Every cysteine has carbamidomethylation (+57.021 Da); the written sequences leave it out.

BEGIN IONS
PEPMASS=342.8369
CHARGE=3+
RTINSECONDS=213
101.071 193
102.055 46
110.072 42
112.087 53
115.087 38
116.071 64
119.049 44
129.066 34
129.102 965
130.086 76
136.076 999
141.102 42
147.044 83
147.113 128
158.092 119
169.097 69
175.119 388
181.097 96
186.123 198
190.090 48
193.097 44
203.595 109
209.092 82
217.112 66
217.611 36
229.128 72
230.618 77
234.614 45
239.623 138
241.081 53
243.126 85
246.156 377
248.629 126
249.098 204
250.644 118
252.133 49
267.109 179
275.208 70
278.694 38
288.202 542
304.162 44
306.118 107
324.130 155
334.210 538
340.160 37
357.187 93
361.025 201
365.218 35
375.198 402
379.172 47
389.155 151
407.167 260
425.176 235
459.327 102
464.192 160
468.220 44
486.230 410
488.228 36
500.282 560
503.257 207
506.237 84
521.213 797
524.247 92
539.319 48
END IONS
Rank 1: EHGTVQEAR, probability 99%
Formula: C41H67N15O16
Share of listed intensity explained: 35%
Bond coverage: 7 of 8
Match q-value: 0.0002
Neutral mass: 1025.489 Da
Residues whose order the peaks leave open: E1-H2
Ions assigned:
m/z 175.119: y1
m/z 246.156: y2
m/z 375.198: y3
m/z 503.257: y4
m/z 252.133: y4++
m/z 267.109: b2
m/z 324.130: b3
m/z 425.176: b4
m/z 524.247: b5
m/z 158.092: y1-NH3
m/z 229.128: y2-NH3
m/z 357.187: y3-H2O
m/z 486.230: y4-NH3
m/z 243.126: y4-H2O++
m/z 249.098: b2-H2O
m/z 306.118: b3-H2O
m/z 407.167: b4-H2O
m/z 506.237: b5-H2O
m/z 102.055: a1
m/z 101.071: immonium Q
m/z 110.072: immonium H
m/z 112.087: immonium R-NH3

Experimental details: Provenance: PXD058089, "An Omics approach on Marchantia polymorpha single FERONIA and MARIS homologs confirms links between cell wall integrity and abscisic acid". Sample source (organism): Marchantia polymorpha. Sample details: run type: fraction series; material: thallus with rhizoids; pooled conditions: Tak-1, Tak-2, Mpfer-1, Mpmri-1; extract: strong cation exchange fractionation; fraction: SCX fraction 7. Proteins were digested with trypsin. The mass spectrometer used was Q Exactive Plus, with HCD as the fragmentation method.